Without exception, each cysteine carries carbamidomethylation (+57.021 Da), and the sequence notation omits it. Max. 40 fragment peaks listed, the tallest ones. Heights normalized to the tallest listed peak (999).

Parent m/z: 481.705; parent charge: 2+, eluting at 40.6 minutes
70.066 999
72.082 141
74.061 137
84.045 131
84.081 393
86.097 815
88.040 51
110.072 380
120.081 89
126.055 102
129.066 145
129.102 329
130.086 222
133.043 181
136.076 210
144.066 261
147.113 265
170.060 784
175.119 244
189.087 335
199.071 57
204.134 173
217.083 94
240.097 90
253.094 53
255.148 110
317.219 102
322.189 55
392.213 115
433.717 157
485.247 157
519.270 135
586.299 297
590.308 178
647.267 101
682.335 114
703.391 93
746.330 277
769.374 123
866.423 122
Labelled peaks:
* 74.06 = immonium T
* 88.04 = a1
* 120.08 = immonium F
* 133.04 = immonium C(cam)
* 136.08 = immonium Y
* 175.12 = y1
* 189.09 = a2
* 199.07 = b2-H2O
* 217.08 = b2
* 322.19 = y2
* 485.25 = y3
* 586.30 = y4
* 746.33 = y5
Call: DTCTYFR, probability 99%
Formula: C41H59N11O14S
Calculated mass: 961.3964 Da
Explained intensity: 25%
Cleavages seen: 5 of 6
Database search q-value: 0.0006
Precursor neutral mass: 961.395 Da
Order taken from the database: D1-T2

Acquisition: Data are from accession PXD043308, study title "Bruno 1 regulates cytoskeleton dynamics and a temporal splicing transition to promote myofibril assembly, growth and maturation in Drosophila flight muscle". The sample is from Drosophila melanogaster. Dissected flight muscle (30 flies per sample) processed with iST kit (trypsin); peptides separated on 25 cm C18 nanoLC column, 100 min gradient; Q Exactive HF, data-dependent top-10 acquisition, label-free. The sample: material: flight muscle. Enzyme: trypsin. The fragmentation method was HCD, and the measurements were made on Q Exactive HF.